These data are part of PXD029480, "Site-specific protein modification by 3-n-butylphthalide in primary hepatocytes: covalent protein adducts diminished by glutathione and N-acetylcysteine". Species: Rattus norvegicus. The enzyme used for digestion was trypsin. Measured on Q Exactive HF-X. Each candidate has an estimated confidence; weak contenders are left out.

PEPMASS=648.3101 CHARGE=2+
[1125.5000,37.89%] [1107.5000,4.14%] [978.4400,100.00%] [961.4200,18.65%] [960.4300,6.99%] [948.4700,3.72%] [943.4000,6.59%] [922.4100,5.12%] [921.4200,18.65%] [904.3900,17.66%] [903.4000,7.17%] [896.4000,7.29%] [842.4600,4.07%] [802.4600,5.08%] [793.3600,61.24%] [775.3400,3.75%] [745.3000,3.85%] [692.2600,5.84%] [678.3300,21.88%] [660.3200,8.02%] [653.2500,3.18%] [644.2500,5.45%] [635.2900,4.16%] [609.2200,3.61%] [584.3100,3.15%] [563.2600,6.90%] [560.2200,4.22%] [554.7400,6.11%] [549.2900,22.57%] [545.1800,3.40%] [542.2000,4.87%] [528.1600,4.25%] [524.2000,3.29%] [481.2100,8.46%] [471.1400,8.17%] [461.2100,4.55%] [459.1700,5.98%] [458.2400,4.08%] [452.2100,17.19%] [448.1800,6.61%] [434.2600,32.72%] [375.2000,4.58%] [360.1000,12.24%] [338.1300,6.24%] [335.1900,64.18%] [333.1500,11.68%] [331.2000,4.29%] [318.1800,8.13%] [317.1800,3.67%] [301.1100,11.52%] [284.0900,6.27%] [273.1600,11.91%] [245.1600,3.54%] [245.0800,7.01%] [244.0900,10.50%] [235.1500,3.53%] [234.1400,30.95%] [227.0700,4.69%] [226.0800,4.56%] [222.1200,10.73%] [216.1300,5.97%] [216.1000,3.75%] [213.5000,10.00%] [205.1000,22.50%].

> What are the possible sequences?
GIFGQDEDVTSK
Certainty: confident

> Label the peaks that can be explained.
335.1900: y3, 434.2600: y4, 549.2900: y5, 678.3300: y6, 793.3600: y7, 921.4200: y8, 461.2100: y8++, 978.4400: y9, 1125.5000: y10, 563.2600: y10++, 318.1800: b3, 375.2000: b4, 961.4200: b9, 216.1300: y2-H2O, 317.1800: y3-H2O, 660.3200: y6-H2O, 775.3400: y7-H2O, 903.4000: y8-H2O, 904.3900: y8-NH3, 452.2100: y8-H2O++, 960.4300: y9-H2O, 481.2100: y9-NH3++, 1107.5000: y10-H2O, 554.7400: y10-NH3++, 943.4000: b9-H2O, 244.0900: int. QD, 360.1000: int. DED, 448.1800: int. FGQD, 459.1700: int. DEDV

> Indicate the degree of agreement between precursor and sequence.
Since the calculated m/z is 648.3093, the error works out to +1.2 ppm.

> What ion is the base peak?
The signal at m/z 978.4400 corresponds to y9, namely the last 9 residues (GQDEDVTSK), charge 1+.

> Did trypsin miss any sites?
Zero missed sites.